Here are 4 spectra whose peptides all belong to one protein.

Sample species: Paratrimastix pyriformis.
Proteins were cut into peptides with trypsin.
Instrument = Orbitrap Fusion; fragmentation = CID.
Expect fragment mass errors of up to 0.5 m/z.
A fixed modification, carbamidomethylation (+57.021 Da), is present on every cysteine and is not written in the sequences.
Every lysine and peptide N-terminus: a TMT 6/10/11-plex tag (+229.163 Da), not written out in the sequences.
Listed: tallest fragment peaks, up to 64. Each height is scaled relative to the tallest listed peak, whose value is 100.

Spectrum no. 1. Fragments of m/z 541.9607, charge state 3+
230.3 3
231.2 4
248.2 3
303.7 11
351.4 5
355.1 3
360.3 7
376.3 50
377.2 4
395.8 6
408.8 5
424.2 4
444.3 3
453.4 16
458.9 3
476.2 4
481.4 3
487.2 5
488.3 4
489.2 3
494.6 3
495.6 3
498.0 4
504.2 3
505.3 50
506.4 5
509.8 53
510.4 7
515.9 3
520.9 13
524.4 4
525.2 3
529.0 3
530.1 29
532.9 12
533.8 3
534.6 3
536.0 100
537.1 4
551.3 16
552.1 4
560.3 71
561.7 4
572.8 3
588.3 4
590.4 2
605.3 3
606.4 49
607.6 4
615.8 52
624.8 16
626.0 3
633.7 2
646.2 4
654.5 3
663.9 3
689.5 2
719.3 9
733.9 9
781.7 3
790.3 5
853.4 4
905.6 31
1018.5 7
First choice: AGMTEADLTEK, very strong, 99%
Ions assigned: y1 +K at 376.3, y2 +E at 505.3, y3 +T at 606.4, y3++ at 303.7, y6 +ADL at 905.6, b4 at 590.4, b5 +E at 719.3, b6 +A at 790.3, b6++ at 395.8, b8 +DL at 1018.5, b8++ at 509.8, b9++ +T at 560.3, b9-H2O++ at 551.3, b10-H2O++ at 615.8, b7++ or y6++ at 453.4, b10++ or y9-H2O++ at 624.8, precursor-H2O+++ at 536.0, y1 13C at 377.2, y2 13C at 506.4, y3 13C at 607.6

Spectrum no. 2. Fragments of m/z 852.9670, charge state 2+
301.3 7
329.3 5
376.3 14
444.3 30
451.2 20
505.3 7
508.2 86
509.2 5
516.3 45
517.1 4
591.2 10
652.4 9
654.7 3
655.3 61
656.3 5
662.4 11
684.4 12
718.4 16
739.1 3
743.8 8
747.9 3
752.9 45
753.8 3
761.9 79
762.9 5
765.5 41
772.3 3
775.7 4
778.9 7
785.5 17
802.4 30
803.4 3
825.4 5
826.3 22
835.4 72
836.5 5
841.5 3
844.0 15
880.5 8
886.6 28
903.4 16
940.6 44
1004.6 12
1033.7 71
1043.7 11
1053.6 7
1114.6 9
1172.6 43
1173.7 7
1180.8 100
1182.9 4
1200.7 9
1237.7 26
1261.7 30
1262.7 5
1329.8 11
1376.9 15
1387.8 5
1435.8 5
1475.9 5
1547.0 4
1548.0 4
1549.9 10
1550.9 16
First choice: VDFAYDLFEK, very strong, 99%
Ions assigned: y1 +K at 376.3, y2 +E at 505.3, y3 +F at 652.4, y4 +L at 765.5, y5 +D at 880.5, y6 +Y at 1043.7, y7 +A at 1114.6, y8 +F at 1261.7, y9 +D at 1376.9, b1 +V at 329.3, b2 +D at 444.3, b4 +FA at 662.4, b5 +Y at 825.4, b6 +D at 940.6, b7 +L at 1053.6, b8 +F at 1200.7, b9 +E at 1329.8, a1 at 301.3, precursor-H2O++ at 844.0, y8 13C at 1262.7

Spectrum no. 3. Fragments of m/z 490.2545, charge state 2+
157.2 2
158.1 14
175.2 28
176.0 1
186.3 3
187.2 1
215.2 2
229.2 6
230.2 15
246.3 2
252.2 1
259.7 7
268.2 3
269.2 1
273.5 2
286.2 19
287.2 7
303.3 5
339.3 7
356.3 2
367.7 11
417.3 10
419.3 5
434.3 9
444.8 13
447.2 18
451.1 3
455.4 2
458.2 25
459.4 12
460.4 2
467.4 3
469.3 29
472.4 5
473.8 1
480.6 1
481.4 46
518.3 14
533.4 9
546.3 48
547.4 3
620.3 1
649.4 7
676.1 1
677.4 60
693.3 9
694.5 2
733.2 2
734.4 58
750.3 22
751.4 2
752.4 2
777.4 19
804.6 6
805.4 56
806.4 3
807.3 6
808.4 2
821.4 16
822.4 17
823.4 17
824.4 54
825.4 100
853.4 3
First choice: GCVMGAR, very strong, 99%
Ions assigned: y1 +R at 175.2, y3 +GA at 303.3, y4 +M at 434.3, y5 +V at 533.4, y6 +C at 693.3, b1 +G at 287.2, b2 +C at 447.2, b3 +V at 546.3, b4 +M at 677.4, b5 +G at 734.4, b6 +A at 805.4, y1-NH3 at 158.1, y2-NH3 at 229.2, y3-NH3 at 286.2, y4-NH3 at 417.3, a2 at 419.3, a3 at 518.3, a4 at 649.4, a6 at 777.4, precursor-H2O++ at 481.4, b3 13C at 547.4, y6 13C at 694.5, b6 13C at 806.4

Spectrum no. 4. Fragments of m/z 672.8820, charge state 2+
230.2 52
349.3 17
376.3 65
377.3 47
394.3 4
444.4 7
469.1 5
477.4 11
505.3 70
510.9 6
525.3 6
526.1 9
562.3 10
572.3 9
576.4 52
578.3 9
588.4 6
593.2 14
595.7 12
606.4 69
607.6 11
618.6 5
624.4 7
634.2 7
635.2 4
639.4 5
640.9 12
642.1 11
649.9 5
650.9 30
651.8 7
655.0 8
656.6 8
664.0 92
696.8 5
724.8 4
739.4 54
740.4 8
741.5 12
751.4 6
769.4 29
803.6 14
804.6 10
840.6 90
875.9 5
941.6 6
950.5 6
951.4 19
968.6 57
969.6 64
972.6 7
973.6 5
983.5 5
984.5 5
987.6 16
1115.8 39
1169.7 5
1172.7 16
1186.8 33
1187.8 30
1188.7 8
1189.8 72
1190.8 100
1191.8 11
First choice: FQTYAEK, very strong, 99%
Ions assigned: y1 +K at 376.3, y3 +AE at 576.4, y4 +Y at 739.4, y5 +T at 840.6, y6 +Q at 968.6, b3 +FQT at 606.4, b4 +Y at 769.4, b6 +AE at 969.6, y6-H2O at 950.5, b3-H2O at 588.4, b4-H2O at 751.4, a1 at 349.3, a2 at 477.4, a3 at 578.3, a6 at 941.6, b2 or y2 at 505.3, b6-H2O or y6-NH3 at 951.4, precursor-H2O++ at 664.0, b3 13C at 607.6, y4 13C at 740.4

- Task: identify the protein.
  60S ribosomal protein L3 (PAPYR_9099, A0ABQ8UBZ4).

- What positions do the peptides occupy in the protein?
  VDFAYDLFEK (187-196), AGMTEADLTEK (289-299), GCVMGAR (322-328), FQTYAEK (364-370).

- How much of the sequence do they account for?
  Residues covered: 35; residues in the protein: 390; coverage: 9%.